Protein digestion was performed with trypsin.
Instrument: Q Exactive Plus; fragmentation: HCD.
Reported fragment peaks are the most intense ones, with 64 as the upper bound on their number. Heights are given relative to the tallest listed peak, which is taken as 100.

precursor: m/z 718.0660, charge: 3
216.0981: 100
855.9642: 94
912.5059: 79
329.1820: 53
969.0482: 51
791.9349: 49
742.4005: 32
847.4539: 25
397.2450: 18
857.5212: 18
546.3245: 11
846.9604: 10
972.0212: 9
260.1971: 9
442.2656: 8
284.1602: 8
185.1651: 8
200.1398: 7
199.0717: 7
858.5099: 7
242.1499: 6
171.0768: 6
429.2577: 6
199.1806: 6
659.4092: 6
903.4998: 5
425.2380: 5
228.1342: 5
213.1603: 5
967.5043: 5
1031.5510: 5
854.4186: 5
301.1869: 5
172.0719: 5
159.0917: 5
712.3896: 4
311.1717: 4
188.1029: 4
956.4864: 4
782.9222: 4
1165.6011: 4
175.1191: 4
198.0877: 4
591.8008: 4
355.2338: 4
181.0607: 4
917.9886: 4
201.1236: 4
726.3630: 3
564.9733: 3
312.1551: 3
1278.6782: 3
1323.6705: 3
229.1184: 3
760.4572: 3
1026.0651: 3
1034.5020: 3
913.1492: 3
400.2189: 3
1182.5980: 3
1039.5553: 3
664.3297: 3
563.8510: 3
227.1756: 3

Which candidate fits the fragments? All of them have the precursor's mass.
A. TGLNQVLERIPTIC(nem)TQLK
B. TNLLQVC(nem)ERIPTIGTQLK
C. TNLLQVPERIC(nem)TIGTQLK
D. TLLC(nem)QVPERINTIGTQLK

TNLLQVC(nem)ERIPTIGTQLK (B).

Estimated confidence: very strong, 99%
Peak annotations:
260.1971: y(2)
546.3245: y(5)
659.4092: y(6)
760.4572: y(7)
429.2577: y(8)++
563.8510: y(10)++
742.4005: y(12)++
791.9349: y(13)++
855.9642: y(14)++
912.5059: y(15)++
969.0482: y(16)++
1026.0651: y(17)++
216.0981: b(2)
329.1820: b(3)
442.2656: b(4)
1182.5980: b(9)
591.8008: b(9)++
782.9222: y(13)-H2O++
846.9604: y(14)-H2O++
847.4539: y(14)-NH3++
903.4998: y(15)-H2O++
198.0877: b(2)-H2O
199.0717: b(2)-NH3
311.1717: b(3)-H2O
312.1551: b(3)-NH3
425.2380: b(4)-NH3
188.1029: a(2)
301.1869: a(3)
712.3896: p-NH3+++
199.1806: LL-CO internal
200.1398: NL-CO internal
227.1756: LL internal
228.1342: NL internal
242.1499: LQ internal
355.2338: LLQ internal
400.2189: IGTQ internal